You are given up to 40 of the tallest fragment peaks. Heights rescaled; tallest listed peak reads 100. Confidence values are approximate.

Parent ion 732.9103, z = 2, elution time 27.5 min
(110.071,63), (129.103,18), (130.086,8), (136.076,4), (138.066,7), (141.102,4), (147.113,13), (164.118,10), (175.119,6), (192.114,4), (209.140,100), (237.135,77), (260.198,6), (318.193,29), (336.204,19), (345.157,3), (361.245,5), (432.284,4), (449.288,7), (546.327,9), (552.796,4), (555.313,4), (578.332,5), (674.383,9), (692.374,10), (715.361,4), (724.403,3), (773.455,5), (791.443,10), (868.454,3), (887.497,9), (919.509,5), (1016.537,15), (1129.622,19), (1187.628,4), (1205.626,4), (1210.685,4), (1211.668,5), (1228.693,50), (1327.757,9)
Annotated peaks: 147.11 (y1) | 260.20 (y2) | 361.25 (y3) | 432.28 (y4) | 546.33 (y5) | 674.38 (y6) | 773.46 (y7) | 887.50 (y8) | 1016.54 (y9) | 1129.62 (y10) | 1228.69 (y11) | 1327.76 (y12) | 237.14 (b2) | 336.20 (b3) | 449.29 (b4) | 578.33 (b5) | 692.37 (b6) | 791.44 (b7) | 919.51 (b8) | 552.80 (b10 2+) | 1205.63 (b11) | 129.10 (y1-H2O) | 130.09 (y1-NH3) | 1210.69 (y11-H2O) | 1211.67 (y11-NH3) | 318.19 (b3-H2O) | 1187.63 (b11-H2O) | 209.14 (a2) | 724.40 (prec-NH3 2+) | 110.07 (imm. H)
Best match: HVVLENVQNATLK - 50%; HVVLENVQNATIK - 50%

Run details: Proteins were cut into peptides with trypsin. The method of fragmentation was HCD.